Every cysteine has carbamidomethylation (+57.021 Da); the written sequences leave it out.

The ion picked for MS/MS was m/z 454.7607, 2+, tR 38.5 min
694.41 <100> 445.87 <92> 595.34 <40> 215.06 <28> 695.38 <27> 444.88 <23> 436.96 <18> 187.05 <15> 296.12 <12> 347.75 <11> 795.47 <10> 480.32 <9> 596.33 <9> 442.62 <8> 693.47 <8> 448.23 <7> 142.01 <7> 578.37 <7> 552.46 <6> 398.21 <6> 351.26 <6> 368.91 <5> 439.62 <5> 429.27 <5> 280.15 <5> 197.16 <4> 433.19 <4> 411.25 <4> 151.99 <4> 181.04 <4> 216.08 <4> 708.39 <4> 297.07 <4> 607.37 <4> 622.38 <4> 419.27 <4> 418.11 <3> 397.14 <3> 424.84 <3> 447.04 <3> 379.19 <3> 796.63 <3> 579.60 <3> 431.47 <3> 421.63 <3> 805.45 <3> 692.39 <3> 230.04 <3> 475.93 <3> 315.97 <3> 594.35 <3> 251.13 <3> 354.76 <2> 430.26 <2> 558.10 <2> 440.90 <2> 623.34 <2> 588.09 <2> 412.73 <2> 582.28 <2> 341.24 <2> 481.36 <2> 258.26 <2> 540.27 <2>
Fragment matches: 280.15 [y2], 351.26 [y3], 480.32 [y4], 595.34 [y5], 694.41 [y6], 347.75 [y6 2+], 795.47 [y7], 215.06 [b2], 429.27 [b4], 197.16 [b2-H2O], 296.12 [b3-H2O], 411.25 [b4-H2O], 540.27 [b5-H2O], 187.05 [a2], 445.87 [p-H2O 2+], 481.36 [y4 13C], 596.33 [y5 13C], 695.38 [y6 13C], 796.63 [y7 13C]
Best hit: LTVDEAVR[Label:13C(6)]
Posterior probability: 99%
Mass error: -0.2 ppm
Intensity explained: 65%
Bond coverage: 6 of 7
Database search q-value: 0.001
From protein: Plectin (PLEC, Q15149)
Taxon: Homo sapiens

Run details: Species: Homo sapiens. Recorded for this sample: strain: SiHa; material: cell lysate streptavidin pull-down eluate; time: 24 h after transfection; extract: streptavidin affinity purification; silac mix: SBP-IFITM1 pull-down vs SBP-empty vector pull-down. The peptides result from digestion with trypsin. For these measurements the instrument was LTQ Orbitrap Elite and fragmentation was done by CID. Fragment masses are of low resolution, good to about 0.5 m/z.